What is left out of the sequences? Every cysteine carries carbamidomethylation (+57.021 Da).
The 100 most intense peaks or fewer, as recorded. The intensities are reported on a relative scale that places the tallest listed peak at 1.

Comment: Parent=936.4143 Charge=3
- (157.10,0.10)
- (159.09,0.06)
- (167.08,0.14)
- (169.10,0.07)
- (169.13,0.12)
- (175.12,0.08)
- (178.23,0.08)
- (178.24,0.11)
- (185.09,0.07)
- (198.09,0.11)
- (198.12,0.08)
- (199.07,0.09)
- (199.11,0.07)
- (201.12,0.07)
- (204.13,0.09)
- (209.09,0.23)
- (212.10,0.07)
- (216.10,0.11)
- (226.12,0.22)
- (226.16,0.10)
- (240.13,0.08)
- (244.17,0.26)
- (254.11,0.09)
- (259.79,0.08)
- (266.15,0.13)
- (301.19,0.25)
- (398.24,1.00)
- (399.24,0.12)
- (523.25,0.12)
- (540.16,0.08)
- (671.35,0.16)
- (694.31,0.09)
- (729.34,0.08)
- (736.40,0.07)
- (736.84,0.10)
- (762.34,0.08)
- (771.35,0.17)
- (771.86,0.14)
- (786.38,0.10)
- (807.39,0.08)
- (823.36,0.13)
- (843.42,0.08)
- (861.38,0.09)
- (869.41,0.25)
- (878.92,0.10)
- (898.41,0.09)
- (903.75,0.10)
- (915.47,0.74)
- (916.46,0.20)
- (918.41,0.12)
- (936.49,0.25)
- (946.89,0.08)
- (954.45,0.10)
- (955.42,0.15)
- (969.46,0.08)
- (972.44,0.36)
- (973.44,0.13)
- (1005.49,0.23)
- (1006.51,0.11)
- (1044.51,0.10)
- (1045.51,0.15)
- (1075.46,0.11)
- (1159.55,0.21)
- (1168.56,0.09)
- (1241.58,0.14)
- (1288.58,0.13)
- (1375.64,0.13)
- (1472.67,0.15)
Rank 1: NKDGKDQGEPVS[Phospho]PSEDEPFSWPGPK 0.99
Mods: phosphorylation on S12 | Molecular formula: C119H176N31O46P | Calculated mass: 2806.2123 Da | Error: +3.1 ppm | Intensity explained: 60% | Bond coverage: 14 of 24 | From protein: Rho GTPase-activating protein 21 (Arhgap21, Q6DFV3) | Protein positions: 31-55 | Protein's organism: Mus musculus | Precursor neutral mass: 2806.221 Da | Order not fixed by the main ion series: N1-D6, G8-E9, P10-V11, P18-F19, S20-W21, P24-K25
Peak annotations:
m/z 157.10: internal-PS-CO
m/z 159.09: immonium W
m/z 167.08: internal-PS-H2O
m/z 185.09: internal-PS
m/z 226.12: b(2)-NH3
m/z 226.16: y(2)-H2O
m/z 244.17: y(2)
m/z 301.19: y(3)
m/z 398.24: y(4)
m/z 399.24: y(4) isotope
m/z 671.35: y(6)
m/z 736.84: y(13)++
m/z 771.35: y(14)-H3PO4++
m/z 771.86: y(14)-H3PO4++ isotope
m/z 786.38: b(7)
m/z 869.41: y(16)-H3PO4++
m/z 903.75: prec-H3PO4+++
m/z 915.47: y(8)
m/z 918.41: y(16)++
m/z 946.89: b(17)++
m/z 954.45: b(9)-H2O
m/z 955.42: b(9)-NH3
m/z 972.44: b(9)
m/z 973.44: b(9) isotope
m/z 1044.51: y(9)
m/z 1075.46: y(19)++
m/z 1159.55: y(10)
m/z 1168.56: b(11)
m/z 1288.58: y(11)
m/z 1375.64: y(12)
m/z 1472.67: y(13)

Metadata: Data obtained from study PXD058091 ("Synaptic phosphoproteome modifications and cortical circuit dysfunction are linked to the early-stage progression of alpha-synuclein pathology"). Organism: Mus musculus. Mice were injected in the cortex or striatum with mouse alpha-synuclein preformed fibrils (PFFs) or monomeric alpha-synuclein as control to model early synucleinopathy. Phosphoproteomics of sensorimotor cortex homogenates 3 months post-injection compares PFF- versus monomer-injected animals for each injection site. Recorded for this sample: strain: C57; material: sensorimotor cortex homogenate; treatment: monomeric alpha-synuclein (control); time: 3 months post-injection; extract: phosphopeptide enrichment (PolyMAC). Proteins were proteolysed with trypsin. Peptides were fragmented with HCD and the spectra were recorded on Orbitrap Fusion Lumos.